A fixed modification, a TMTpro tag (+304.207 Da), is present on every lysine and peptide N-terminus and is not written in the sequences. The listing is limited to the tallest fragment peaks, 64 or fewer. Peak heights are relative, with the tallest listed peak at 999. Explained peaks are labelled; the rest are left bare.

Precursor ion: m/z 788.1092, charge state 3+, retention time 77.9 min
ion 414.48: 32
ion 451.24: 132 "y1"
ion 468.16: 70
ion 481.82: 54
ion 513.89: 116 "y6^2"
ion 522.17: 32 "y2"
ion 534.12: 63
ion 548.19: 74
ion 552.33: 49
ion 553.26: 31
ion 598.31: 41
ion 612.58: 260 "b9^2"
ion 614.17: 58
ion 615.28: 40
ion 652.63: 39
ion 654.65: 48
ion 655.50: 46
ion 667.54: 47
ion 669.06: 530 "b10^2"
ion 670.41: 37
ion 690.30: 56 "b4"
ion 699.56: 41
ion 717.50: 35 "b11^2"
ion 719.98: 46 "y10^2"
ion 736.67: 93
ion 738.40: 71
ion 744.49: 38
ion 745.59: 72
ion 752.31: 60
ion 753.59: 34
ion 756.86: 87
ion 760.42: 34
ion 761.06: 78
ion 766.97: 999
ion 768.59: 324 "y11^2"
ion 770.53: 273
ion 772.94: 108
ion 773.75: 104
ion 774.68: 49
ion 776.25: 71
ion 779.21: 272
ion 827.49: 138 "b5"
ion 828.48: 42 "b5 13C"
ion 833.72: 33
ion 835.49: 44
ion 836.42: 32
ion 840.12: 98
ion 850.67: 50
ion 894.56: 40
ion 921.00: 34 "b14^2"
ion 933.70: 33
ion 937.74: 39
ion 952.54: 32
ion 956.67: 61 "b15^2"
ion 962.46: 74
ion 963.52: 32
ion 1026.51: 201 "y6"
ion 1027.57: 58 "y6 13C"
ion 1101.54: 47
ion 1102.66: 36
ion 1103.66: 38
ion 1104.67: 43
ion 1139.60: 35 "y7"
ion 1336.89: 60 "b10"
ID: NATVHPGLELPLM[Oxidation]M[Oxidation]AK
Match confidence: high, 99%
Matched intensity: 36% | Cleavages seen: 8 of 15 | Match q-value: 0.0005 | Protein match: Phosphoribosyl pyrophosphate synthase-associated protein 1 (Prpsap1, Q9D0M1) | Residues: 221-236 | Measured neutral mass: 2361.306 Da | Order not fixed by the main ion series: N1-V4, G7-E9, L12-M14

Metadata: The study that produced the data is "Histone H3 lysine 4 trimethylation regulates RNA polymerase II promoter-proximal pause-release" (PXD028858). Biological source: Mus musculus. Digestion: trypsin. Acquisition details: instrument Orbitrap Fusion Lumos, fragmentation CID. Fragment m/z values are accurate only to about 0.5.